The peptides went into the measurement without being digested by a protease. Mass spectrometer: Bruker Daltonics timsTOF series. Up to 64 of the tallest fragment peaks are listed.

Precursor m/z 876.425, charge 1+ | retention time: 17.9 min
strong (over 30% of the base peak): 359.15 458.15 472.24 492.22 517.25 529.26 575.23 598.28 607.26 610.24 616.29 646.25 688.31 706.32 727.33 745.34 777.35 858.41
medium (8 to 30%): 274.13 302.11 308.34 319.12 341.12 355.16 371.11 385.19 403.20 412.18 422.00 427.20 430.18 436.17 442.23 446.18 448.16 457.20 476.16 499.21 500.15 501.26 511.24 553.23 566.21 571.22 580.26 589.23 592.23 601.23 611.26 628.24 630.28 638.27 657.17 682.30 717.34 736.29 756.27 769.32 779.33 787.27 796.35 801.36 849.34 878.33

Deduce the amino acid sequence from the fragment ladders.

Since the precursor at m/z 876.425 has charge 1+, its neutral mass is 875.418 Da.

y series, C-terminal residue first, counted from water plus a proton (19.018):
y(n) 492.22: +473.20 = residues not identified by this step
y(n) 607.26: +115.04 = D
y(n) 706.32: +99.06 = V
y(n) 777.35: +71.03 = A
The gap from the last y ion to the whole peptide (MH+) is 99.07, which corresponds to V

For the b series, read from the N-terminus and start from a proton (1.007):
b(n) 385.19: +384.18 = residues not identified by this step
b(n) 472.24: +87.05 = S
b(n) 529.26: +57.02 = G
b(n) 616.29: +87.03 = S
b(n) 745.34: +129.05 = E
From the end of the b ladder to the whole peptide (MH+, less water): 113.07 = L/I

Peptide: VAVDSGSEL | calculated mass: 875.424 Da. Telling L from I takes more than these masses.

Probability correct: 0.99
Peak identities:
359.15,VDSG internal
385.19,b4
472.24,b5
492.22,y5
501.26,a6
511.24,b6-H2O
529.26,b6
589.23,y6-H2O
598.28,b7-H2O
607.26,y6
616.29,b7
688.31,y7-H2O
706.32,y7
717.34,a8
727.33,b8-H2O
745.34,b8
777.35,y8
858.41,precursor-H2O